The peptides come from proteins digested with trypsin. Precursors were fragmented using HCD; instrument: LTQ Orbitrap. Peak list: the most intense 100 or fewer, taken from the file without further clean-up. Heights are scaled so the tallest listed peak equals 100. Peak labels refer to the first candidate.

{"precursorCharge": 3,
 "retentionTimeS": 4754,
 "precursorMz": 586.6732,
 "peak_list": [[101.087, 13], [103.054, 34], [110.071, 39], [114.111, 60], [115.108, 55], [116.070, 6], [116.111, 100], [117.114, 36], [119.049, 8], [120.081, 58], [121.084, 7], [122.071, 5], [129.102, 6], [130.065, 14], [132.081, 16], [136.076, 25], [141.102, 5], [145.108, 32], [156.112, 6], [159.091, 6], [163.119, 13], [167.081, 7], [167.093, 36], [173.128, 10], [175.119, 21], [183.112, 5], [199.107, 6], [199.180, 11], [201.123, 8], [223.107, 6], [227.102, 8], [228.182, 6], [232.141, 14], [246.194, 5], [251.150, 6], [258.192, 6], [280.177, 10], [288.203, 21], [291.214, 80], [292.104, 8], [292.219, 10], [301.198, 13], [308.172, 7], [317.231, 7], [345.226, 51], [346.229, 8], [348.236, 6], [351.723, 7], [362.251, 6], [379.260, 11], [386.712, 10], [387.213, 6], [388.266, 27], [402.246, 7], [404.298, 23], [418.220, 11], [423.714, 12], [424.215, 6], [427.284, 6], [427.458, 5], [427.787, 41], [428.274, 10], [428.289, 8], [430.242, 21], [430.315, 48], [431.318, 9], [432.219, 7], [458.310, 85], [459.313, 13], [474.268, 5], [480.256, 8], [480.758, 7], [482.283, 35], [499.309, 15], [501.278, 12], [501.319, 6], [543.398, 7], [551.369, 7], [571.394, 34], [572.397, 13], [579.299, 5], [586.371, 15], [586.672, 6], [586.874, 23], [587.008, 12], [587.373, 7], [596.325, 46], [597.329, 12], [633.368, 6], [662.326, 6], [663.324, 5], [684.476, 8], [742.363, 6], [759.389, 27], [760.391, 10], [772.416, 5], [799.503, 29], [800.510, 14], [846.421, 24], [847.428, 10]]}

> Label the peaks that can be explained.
[(116.111, "reporter"), (458.310, "b3"), (114.111, "reporter"), (115.108, "reporter"), (345.226, "b2"), (430.315, "a3"), (596.325, "y4"), (110.071, "imm(H)"), (117.114, "reporter"), (482.283, "y3"), (571.394, "b4"), (145.108, "tag ion"), (799.503, "b6"), (759.389, "y5"), (136.076, "imm(Y)"), (846.421, "y6"), (175.119, "y1"), (288.203, "y2"), (232.141, "b1"), (800.510, "b6 M+1"), (572.397, "b4 M+1"), (459.313, "b3 M+1"), (423.714, "y6++"), (597.329, "y4 M+1"), (587.008, "precursor+++ M+1"), (760.391, "y5 M+1"), (173.128, "LS-CO internal"), (280.177, "H[+57.0215]L-CO internal"), (847.428, "y6 M+1"), (431.318, "a3 M+1"), (480.256, "y7++"), (201.123, "LS internal"), (684.476, "b5"), (346.229, "b2 M+1"), (480.758, "y7++ M+1"), (308.172, "H[+57.0215]L internal"), (317.231, "a2"), (543.398, "a4"), (424.215, "y6++ M+1"), (742.363, "y5-NH3"), (586.672, "precursor+++"), (183.112, "LS-H2O internal"), (579.299, "y4-NH3")]

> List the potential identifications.
[+144.1021]-SLILLDLSYNH[+57.0215]LR [90%]

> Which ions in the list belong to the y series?
y1, y2, y3, y4, y5, y6 and y7.

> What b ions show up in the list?
b1, b2, b3, b4, b5 and b6.

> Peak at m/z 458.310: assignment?
The identity of the m/z 458.310 peak is b3: the first 3 residues (SLI), charge 1+.

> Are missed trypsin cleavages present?
It has none.